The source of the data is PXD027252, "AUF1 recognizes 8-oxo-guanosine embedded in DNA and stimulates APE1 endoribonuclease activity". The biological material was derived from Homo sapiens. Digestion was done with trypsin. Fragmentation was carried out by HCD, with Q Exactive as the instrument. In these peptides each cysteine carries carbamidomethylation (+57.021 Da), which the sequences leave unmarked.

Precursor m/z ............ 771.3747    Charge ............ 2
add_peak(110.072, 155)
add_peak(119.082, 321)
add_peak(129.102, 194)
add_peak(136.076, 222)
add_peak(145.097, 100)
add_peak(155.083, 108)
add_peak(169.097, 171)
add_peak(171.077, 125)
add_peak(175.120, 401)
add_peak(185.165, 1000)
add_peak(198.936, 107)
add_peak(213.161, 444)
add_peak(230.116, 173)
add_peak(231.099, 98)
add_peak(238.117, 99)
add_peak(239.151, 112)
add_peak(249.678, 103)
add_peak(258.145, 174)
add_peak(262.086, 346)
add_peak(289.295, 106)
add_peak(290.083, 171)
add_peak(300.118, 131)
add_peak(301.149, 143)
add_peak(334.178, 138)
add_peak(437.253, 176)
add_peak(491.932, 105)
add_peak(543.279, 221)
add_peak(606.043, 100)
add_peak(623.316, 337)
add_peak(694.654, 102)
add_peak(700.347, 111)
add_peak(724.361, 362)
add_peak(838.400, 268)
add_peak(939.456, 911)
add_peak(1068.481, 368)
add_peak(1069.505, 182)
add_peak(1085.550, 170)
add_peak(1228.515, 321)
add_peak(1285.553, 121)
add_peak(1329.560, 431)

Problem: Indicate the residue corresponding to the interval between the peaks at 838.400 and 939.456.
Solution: The gap amounts to 101.056; the matching residue is threonine (T) at residue mass 101.048.

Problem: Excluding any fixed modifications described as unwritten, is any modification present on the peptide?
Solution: Nope.

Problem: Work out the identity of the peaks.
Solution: 185.165 a2; 939.456 y8; 213.161 b2; 1329.560 y11; 175.120 y1; 1068.481 y9; 724.361 y6; 262.086 internal-TC; 623.316 y5; 1228.515 y10; 838.400 y7; 136.076 immonium Y; 437.253 y3; 290.083 internal-CE; 231.099 internal-ET

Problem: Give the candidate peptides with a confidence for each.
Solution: IVTCETNTGEVYR (very high)

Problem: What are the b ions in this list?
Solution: b2.

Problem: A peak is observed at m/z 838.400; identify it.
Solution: The peak at m/z 838.400 is the ion y7, which here means the last 7 residues (NTGEVYR), charge 1+.

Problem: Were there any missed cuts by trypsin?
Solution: No missed sites.

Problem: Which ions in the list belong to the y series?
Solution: y1, y3, y5, y6, y7, y8, y9, y10 and y11.